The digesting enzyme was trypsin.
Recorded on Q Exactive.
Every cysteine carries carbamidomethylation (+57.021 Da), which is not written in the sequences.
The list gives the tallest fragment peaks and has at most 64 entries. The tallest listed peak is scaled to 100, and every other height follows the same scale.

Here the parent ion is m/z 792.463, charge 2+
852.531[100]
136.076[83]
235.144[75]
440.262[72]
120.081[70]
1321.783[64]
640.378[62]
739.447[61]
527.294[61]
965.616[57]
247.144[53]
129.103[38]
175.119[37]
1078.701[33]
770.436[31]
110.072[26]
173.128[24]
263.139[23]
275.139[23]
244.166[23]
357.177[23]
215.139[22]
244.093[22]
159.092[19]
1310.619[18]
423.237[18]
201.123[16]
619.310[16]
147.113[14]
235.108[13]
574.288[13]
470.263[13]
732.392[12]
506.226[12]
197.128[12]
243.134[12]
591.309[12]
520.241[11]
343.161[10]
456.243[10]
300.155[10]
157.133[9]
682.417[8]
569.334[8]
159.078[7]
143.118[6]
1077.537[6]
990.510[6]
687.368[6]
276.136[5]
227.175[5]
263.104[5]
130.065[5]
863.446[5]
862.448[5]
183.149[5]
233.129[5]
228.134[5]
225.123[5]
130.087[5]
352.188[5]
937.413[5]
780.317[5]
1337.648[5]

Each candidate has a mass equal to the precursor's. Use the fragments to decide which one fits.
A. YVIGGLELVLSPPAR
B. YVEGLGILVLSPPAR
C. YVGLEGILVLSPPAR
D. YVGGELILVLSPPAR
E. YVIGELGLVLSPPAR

D = YVGGELILVLSPPAR. Compare the matched b and y ions: 9 for A, 11 for B, 11 for C, 13 for D and 9 for E.

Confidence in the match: 99%
Ion assignments: y1 (175.119); y4 (440.262); y5 (527.294); y6 (640.378); y7 (739.447); y8 (852.531); y9 (965.616); y10 (1078.701); y13 (1321.783); b2 (263.139); b5 (506.226); b6 (619.310); b7 (732.392); y4-NH3 (423.237); a2 (235.144); int. LS-CO (173.128); int. LS (201.123); int. EL-CO (215.139); int. EL-H2O (225.123); int. LI (227.175); int. EL (243.134); int. GGE (244.093); int. GEL (300.155); int. VGGE (343.161); int. GGEL (357.177); Y immonium (136.076)